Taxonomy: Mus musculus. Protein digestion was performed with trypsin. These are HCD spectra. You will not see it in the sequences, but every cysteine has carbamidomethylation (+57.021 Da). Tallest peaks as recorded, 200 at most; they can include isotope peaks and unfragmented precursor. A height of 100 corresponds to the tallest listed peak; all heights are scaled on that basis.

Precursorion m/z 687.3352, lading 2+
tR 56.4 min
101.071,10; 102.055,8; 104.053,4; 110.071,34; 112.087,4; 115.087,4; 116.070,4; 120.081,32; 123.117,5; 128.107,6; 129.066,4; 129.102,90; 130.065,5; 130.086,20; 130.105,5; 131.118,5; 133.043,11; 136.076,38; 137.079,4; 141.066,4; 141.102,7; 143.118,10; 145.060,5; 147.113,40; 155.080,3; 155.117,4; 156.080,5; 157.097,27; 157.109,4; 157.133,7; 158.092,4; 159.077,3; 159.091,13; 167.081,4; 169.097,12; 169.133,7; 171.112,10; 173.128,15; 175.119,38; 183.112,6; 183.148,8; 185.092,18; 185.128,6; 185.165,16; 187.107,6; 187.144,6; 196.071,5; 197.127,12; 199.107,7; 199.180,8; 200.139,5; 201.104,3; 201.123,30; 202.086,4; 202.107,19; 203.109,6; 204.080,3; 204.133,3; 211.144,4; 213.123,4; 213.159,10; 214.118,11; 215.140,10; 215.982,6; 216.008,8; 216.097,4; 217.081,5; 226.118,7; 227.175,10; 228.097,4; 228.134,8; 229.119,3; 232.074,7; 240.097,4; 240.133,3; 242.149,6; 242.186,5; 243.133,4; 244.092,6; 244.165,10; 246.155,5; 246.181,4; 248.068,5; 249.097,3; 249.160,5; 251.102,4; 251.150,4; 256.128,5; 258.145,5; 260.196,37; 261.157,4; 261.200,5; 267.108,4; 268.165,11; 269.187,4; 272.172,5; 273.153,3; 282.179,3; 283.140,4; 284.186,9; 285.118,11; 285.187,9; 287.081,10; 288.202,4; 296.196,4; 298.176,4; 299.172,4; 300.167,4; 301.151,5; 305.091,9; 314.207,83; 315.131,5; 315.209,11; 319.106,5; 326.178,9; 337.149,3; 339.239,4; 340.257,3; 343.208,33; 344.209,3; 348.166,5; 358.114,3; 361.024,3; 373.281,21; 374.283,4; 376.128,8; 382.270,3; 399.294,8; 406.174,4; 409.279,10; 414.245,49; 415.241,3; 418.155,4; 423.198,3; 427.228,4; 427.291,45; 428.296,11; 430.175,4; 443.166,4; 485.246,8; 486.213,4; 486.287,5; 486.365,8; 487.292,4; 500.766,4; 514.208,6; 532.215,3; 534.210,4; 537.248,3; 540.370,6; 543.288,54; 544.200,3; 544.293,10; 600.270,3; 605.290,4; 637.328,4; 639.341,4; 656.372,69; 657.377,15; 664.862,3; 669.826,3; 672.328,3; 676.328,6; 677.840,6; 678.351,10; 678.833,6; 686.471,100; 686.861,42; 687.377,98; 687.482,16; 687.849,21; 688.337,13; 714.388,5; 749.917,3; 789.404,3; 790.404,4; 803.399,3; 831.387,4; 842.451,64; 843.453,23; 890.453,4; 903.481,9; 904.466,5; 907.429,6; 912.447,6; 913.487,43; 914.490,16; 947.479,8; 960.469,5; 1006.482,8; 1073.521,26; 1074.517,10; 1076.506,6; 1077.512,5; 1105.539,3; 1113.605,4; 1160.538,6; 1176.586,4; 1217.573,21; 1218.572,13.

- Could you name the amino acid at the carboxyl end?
  R = arginine.

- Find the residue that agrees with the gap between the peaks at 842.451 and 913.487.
  It works out to 71.036, which fits alanine (A) (residue mass 71.037).

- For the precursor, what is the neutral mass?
  With 1.00728 as the proton mass, (m/z − 1.00728) × 2 = 1372.656 Da.

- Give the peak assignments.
  102.06 [immonium E]; 112.09 [immonium R-NH3]; 129.10 [a2]; 130.11 [a2 iso1]; 133.04 [immonium C(cam)]; 157.10 [b2]; 157.11 [y1-H2O]; 158.09 [y1-NH3]; 159.09 [immonium W]; 175.12 [y1]; 214.12 [b3]; 240.13 [int APA]; 246.16 [y2]; 273.15 [a4]; 283.14 [b4-H2O]; 287.08 [int GSC-H2O]; 301.15 [b4]; 305.09 [int GSC]; 319.11 [int SCA]; 326.18 [y3-NH3]; 343.21 [y3]; 344.21 [y3 iso1]; 376.13 [int GSCA]; 414.25 [y4]; 418.16 [int CAW]; 443.17 [b5-H2O]; 514.21 [b6-H2O]; 532.22 [b6]; 543.29 [y5]; 544.29 [y5 iso1]; 639.34 [y6-NH3]; 656.37 [y6]; 657.38 [y6 iso1]; 831.39 [b8]; 842.45 [y7]; 843.45 [y7 iso1]; 913.49 [y8]; 914.49 [y8 iso1]; 1073.52 [y9]; 1074.52 [y9 iso1]; 1217.57 [y11]; 1218.57 [y11 iso1]

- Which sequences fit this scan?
  GVGSCAWLEAPAR
Estimated probability: 0.99
Alternatives: none

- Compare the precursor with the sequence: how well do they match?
  Computed m/z 687.3352, giving +0.1 ppm error.

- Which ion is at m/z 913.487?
  m/z 913.487 corresponds to y8, i.e. the last 8 residues (AWLEAPAR), charge 1+.